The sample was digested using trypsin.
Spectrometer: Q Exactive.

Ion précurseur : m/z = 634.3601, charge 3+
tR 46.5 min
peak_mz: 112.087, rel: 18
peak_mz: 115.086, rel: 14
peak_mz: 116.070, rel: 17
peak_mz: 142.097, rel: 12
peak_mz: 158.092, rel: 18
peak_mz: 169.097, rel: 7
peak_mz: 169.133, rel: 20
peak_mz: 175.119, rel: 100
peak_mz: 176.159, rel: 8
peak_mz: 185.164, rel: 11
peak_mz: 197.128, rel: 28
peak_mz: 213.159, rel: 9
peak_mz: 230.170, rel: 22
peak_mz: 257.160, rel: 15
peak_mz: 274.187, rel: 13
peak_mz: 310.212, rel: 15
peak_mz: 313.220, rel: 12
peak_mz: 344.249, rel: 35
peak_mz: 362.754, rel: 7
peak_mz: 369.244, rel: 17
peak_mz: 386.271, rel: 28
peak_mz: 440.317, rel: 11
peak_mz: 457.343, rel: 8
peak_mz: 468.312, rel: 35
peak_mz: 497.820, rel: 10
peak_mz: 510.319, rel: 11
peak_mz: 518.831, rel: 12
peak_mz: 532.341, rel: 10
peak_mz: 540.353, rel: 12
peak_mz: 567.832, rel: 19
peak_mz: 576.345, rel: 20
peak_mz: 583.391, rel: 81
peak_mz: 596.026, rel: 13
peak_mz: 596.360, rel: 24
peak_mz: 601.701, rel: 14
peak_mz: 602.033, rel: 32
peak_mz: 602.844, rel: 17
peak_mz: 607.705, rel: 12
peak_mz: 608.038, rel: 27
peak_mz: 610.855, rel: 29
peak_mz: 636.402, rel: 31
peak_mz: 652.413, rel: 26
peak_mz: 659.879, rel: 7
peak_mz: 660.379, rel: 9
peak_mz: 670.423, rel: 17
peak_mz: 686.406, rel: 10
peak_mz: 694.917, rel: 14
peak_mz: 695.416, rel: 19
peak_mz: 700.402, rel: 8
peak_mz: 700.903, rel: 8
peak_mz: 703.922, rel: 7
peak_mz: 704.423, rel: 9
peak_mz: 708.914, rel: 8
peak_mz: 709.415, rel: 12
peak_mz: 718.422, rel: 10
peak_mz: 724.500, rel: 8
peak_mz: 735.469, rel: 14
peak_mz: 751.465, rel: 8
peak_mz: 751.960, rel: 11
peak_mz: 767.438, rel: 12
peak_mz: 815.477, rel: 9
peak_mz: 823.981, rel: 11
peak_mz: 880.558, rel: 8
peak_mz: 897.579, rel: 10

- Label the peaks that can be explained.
  175.119 y(1); 274.187 y(2); 583.391 y(5); 386.271 b(1); 880.558 b(6); 518.831 b(7)++; 576.345 b(8)++; 158.092 y(1)-NH3; 257.160 y(2)-NH3; 652.413 y(6)-H3PO4; 767.438 y(7)-H3PO4; 659.879 y(12)-H3PO4++; 709.415 y(13)-H3PO4++; 468.312 b(2)-NH3; 636.402 b(4)-NH3; 735.469 b(5)-NH3; 510.319 b(7)-NH3++; 567.832 b(8)-NH3++; 610.855 b(9)-H3PO4++; 708.914 b(11)-H3PO4++; 457.343 a(2); 601.701 p-H3PO4+++; 169.097 int PA; 169.133 int VP-CO; 185.164 int VI-CO; 197.128 int VP; 213.159 int VI; 310.212 int PVI; 112.087 immonium R-NH3; 230.170 whole tag; 660.379 y(12)-H3PO4++ iso1

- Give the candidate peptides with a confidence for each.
  [TMT6plex]-RVPAVQRDS[Phospho]PVIVR (0.99)

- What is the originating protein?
  Protein capicua homolog (CIC, Q96RK0), residues 801 to 814.

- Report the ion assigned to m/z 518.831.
  m/z 518.831 represents b(7)++, namely the first 7 residues (RVPAVQR), charge 2+.

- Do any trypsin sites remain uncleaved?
  Missed sites: 2, after R1 and R7.

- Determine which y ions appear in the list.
  y1, y2 and y5.